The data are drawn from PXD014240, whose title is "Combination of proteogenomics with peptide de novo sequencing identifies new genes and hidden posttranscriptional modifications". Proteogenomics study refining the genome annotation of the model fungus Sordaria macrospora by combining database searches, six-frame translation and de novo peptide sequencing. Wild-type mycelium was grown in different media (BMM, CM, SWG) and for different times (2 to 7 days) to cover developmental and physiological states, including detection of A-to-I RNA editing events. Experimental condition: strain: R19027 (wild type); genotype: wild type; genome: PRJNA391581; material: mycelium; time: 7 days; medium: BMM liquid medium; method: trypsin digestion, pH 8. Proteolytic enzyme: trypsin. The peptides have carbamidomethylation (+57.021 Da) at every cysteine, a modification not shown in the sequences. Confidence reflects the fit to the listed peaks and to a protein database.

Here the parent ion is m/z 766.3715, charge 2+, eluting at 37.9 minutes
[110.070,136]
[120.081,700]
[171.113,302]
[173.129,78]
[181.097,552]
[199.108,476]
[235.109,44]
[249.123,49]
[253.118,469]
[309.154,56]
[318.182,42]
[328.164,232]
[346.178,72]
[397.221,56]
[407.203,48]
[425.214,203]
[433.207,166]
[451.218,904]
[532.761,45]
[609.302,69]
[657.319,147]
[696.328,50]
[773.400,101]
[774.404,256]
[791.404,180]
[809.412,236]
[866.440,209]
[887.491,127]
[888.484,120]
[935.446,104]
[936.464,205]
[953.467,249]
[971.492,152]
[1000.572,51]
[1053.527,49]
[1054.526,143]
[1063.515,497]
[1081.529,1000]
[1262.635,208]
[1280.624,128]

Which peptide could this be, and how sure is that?
SLSHPSSLGSQPTFS
P(correct): 0.99

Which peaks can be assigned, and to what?
- immonium H, 110.070
- immonium F, 120.081
- internal-LG, 171.113
- a(2), 173.129
- internal-PT-18, 181.097
- internal-PT, 199.108
- y(2)-18, 235.109
- internal-TF, 249.123
- y(2), 253.118
- internal-PTF-18, 328.164
- internal-PTF, 346.178
- a(4), 397.221
- b(4)-18, 407.203
- b(4), 425.214
- y(4)-18, 433.207
- y(4), 451.218
- b(11)-17(2+), 532.761
- b(6), 609.302
- y(13)-18(2+), 657.319
- b(7), 696.328
- b(8)-18, 791.404
- b(8), 809.412
- b(9), 866.440
- b(10)-18, 935.446
- b(10), 953.467
- a(11), 1053.527
- b(11)-18, 1063.515
- b(11), 1081.529